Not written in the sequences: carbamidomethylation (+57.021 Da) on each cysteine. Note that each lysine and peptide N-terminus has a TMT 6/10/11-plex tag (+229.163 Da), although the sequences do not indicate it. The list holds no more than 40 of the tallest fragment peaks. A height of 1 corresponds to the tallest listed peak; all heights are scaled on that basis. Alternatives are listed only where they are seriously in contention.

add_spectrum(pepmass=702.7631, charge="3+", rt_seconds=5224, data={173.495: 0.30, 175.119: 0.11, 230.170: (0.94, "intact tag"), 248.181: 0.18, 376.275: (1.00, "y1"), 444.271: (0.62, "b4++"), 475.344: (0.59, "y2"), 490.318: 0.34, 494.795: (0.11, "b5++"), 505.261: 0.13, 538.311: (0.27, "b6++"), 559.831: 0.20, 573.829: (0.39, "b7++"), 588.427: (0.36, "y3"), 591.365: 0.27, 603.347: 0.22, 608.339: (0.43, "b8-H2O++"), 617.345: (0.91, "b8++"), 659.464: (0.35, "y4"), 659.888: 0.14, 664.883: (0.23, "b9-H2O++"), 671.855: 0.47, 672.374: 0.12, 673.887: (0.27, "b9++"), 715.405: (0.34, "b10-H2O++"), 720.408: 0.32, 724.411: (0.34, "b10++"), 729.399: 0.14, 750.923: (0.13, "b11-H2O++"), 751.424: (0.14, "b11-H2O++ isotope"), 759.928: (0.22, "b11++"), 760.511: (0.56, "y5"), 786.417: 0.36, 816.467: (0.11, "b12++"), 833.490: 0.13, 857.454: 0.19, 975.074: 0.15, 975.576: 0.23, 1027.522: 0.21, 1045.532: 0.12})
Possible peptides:
* QKGDTSASITALVK: 99%
Modifications: only the fixed ones | Formula: C84[13C]12H167N20[15N]3O28 | Theoretical neutral mass: 2105.2665 Da | Share of listed intensity explained: 66% | Bond coverage: 10 of 13 | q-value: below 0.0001 | Precursor neutral mass: 2105.267 Da | Residues whose order the peaks leave open: Q1-D4

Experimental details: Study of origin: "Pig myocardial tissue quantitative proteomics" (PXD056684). Organism of origin: Sus scrofa domesticus. Proteins were subjected to digestion with trypsin. MS/MS on Orbitrap Fusion, fragmentation by HCD.